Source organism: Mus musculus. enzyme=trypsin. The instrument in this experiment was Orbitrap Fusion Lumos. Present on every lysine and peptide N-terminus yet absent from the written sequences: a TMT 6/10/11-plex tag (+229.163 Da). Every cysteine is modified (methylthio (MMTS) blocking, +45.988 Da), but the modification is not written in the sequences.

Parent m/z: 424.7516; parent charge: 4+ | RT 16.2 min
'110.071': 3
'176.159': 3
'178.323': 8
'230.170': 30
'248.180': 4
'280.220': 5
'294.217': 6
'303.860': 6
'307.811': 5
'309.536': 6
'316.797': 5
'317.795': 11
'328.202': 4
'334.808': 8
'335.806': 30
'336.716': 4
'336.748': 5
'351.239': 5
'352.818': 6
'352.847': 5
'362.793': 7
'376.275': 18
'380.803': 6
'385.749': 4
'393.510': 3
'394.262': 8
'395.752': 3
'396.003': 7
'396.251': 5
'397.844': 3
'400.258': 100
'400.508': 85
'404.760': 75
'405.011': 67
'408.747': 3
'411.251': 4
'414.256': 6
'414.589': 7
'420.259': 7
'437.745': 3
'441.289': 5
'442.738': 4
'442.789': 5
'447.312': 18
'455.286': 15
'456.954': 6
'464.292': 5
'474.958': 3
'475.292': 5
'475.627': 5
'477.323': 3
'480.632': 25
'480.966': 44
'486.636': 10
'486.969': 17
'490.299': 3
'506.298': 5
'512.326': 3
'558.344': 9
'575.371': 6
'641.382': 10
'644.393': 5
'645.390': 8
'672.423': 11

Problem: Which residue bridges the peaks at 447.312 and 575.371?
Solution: With a residue mass of 128.059, glutamine (Q) matches the gap of 128.059.

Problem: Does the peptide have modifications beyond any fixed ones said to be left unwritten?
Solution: Yes (phosphorylation on S3).

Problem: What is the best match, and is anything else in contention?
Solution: KNS(+79.97)RPQAK [very high]

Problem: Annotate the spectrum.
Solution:
intact tag: 230.17
b1(2+): 294.22
y4-NH3(2+): 328.20
y4(2+): 336.72
b2(2+): 351.24
y1: 376.28
b3-H3PO4(2+): 385.75
p-H3PO4(4+): 400.26
p-H3PO4(4+) isotope: 400.51
y2: 447.31
y7-H3PO4(2+): 506.30
b5-H3PO4(2+): 512.33
y3-NH3: 558.34
y3: 575.37
y4: 672.42

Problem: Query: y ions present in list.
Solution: y1, y2, y3 and y4.

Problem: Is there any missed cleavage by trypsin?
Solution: missed=1; after K1.